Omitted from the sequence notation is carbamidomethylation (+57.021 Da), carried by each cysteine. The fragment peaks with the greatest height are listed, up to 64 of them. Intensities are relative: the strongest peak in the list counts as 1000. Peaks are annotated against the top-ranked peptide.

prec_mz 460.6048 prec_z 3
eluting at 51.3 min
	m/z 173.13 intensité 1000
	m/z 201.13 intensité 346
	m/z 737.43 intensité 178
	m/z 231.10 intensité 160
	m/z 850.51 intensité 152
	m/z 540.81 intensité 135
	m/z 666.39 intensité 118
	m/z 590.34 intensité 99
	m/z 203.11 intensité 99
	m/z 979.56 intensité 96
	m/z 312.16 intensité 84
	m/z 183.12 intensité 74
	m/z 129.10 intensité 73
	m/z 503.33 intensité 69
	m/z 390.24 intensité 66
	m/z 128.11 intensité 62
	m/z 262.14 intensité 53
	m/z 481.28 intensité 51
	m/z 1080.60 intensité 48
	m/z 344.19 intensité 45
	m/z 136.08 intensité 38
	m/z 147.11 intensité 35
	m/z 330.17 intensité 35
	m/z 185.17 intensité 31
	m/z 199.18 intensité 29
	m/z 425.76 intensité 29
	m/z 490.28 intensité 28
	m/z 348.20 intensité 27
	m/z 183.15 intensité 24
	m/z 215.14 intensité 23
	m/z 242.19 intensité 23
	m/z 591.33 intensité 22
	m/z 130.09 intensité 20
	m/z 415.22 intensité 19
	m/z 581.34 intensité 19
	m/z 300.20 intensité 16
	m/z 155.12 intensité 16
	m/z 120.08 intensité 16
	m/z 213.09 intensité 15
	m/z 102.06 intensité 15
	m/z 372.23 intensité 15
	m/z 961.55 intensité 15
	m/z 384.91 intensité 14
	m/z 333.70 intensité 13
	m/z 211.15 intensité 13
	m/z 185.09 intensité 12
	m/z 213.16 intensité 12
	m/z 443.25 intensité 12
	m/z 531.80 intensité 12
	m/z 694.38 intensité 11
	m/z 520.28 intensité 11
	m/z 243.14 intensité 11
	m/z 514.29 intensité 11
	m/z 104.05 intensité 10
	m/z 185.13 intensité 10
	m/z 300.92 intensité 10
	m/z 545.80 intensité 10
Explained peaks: 102.06: immonium E; 129.10: y(1)-H2O; 130.09: y(1)-NH3; 136.08: immonium Y; 147.11: y(1); 173.13: a(2); 183.12: b(2)-H2O; 185.13: int. LA; 185.17: int. LV-CO; 201.13: b(2); 203.11: int. TE-CO; 213.09: int. TE-H2O; 213.16: int. LV; 215.14: int. EL-CO; 231.10: int. TE; 242.19: int. LK; 243.14: int. EL; 262.14: y(2); 300.20: b(3); 312.16: int. VTE-H2O; 330.17: int. VTE; 333.70: y(5)^2; 344.19: int. TEL; 348.20: int. LAY; 372.23: y(3)-H2O; 390.24: y(3); 425.76: y(7)^2; 481.28: y(8)-H2O^2; 490.28: y(8)^2; 503.33: y(4); 531.80: y(9)-H2O^2; 540.81: y(9)^2; 581.34: y(10)-H2O^2; 590.34: y(10)^2; 666.39: y(5); 737.43: y(6); 850.51: y(7); 961.55: y(8)-H2O; 979.56: y(8); 1080.60: y(9)
Plausible peptides:
1) SLVTELAYLKDK - 99%
Mods: none
Formula: C63H106N14O20
Bonds covered: 10 of 11
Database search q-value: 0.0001
Measured neutral mass: 1378.793 Da

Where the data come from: Experimental condition: material: bacterial cells; medium: meat simulation medium; time: exponential growth phase. For digestion, trypsin was used. The mass spectrometer used was Q Exactive HF-X, with HCD as the fragmentation method.